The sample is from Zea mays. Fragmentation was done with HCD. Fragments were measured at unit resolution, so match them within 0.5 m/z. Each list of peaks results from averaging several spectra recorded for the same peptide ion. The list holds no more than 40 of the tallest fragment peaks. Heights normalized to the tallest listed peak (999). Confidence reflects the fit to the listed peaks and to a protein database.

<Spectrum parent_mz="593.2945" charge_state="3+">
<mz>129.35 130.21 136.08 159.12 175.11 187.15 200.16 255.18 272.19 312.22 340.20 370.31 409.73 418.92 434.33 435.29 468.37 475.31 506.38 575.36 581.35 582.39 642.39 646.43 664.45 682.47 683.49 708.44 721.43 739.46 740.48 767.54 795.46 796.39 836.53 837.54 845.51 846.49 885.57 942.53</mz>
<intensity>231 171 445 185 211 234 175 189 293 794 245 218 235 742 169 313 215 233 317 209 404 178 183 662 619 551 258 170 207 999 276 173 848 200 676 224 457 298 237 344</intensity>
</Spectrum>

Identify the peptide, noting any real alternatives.
(+42.01)-ALAHASAMFPPSSPSHK
Est. probability: 99%

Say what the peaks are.
468.37 [y4], 642.39 [y6], 739.46 [y7], 370.31 [y7++], 836.53 [y8], 418.92 [y8++], 435.29 [b4], 506.38 [b5], 664.45 [b7], 795.46 [b8], 942.53 [b9], 721.43 [y7-H2O], 575.36 [b6-H2O], 646.43 [b7-H2O], 740.48 [y7 isotope], 796.39 [b8 isotope], 837.54 [y8 isotope]

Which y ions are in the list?
y4, y6, y7 and y8.

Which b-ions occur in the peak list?
b4, b5, b7, b8 and b9.

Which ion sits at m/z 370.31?
The peak at m/z 370.31 is the ion y7++, which here means the last 7 residues (PSSPSHK), charge 2+.